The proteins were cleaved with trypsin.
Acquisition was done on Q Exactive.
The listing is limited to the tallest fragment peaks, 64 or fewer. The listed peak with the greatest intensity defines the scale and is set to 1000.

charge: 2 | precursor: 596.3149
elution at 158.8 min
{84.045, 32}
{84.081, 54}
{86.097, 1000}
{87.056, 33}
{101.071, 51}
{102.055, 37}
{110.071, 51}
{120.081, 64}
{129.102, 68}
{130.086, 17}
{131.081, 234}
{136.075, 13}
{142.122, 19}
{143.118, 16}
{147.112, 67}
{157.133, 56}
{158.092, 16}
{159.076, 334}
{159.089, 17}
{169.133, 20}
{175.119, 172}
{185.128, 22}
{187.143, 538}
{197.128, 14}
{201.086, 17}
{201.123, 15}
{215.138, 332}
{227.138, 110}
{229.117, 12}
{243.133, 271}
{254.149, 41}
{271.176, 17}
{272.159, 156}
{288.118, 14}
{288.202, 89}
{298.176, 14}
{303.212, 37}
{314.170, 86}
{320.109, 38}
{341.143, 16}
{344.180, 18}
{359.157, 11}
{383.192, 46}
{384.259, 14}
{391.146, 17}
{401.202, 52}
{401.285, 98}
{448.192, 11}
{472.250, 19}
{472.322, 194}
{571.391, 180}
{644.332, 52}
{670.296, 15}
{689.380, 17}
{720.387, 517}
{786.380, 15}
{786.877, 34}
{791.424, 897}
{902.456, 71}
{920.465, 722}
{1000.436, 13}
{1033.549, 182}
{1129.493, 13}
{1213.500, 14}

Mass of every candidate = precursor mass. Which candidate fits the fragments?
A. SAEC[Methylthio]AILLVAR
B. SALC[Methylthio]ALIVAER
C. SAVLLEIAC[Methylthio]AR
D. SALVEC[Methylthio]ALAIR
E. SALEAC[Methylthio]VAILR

Candidate E.

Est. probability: 99%
Annotation: 175.12 y1; 288.20 y2; 401.29 y3; 472.32 y4; 571.39 y5; 720.39 y6; 791.42 y7; 920.47 y8; 1033.55 y9; 159.08 b2; 272.16 b3; 401.20 b4; 158.09 y1-NH3; 271.18 y2-NH3; 384.26 y3-NH3; 902.46 y8-H2O; 254.15 b3-H2O; 383.19 b4-H2O; 131.08 a2; 157.13 AL-CO internal; 185.13 AL internal; 201.09 EA internal; 215.14 LE-CO internal; 243.13 LE internal; 314.17 ALE internal; 320.11 AC[Methylthio]V internal; 391.15 AC[Methylthio]VA internal; 84.05 imm E-H2O; 86.10 imm L/I; 102.06 imm E